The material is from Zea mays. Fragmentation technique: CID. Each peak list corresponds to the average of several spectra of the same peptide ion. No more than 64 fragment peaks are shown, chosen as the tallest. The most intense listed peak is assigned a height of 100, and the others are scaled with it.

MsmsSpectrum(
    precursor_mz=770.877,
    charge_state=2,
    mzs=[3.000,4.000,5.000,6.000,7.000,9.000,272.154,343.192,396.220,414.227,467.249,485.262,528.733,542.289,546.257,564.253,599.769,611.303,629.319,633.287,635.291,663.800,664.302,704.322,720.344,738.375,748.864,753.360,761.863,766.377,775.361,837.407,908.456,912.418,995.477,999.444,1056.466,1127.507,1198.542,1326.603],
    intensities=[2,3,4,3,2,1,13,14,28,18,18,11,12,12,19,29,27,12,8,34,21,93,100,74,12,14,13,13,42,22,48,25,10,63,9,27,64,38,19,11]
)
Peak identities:
- y6, 546.26
- y7 +S, 633.29
- y8 +A, 704.32
- y9 +A, 775.36
- y10 +H, 912.42
- y11 +S, 999.44
- y12 +G, 1056.47
- y12^2, 528.73
- y13 +A, 1127.51
- y13^2, 564.25
- y14 +A, 1198.54
- y14^2, 599.77
- y15^2 +A, 635.29
- y16 +G, 1326.60
- y16^2, 663.80
- y17^2 +I, 720.34
- b3 +TIG, 272.15
- b4 +A, 343.19
- b5 +A, 414.23
- b6 +A, 485.26
- b7 +G, 542.29
- b8 +S, 629.32
- b9 +H, 766.38
- b10 +A, 837.41
- b11 +A, 908.46
- b12 +S, 995.48
- b5-H2O, 396.22
- b6-H2O, 467.25
- b8-H2O, 611.30
- a9, 738.38
- precursor-H2O^2, 761.86
- y16^2+i, 664.30
Putative peptide: TIGAAAGSHAASGGAADR (99%)
Mods: none; Calculated mass: 1539.7390 Da; Matched intensity: 96%; Bond coverage: 12 of 17; Residues whose order the peaks leave open: G13-R18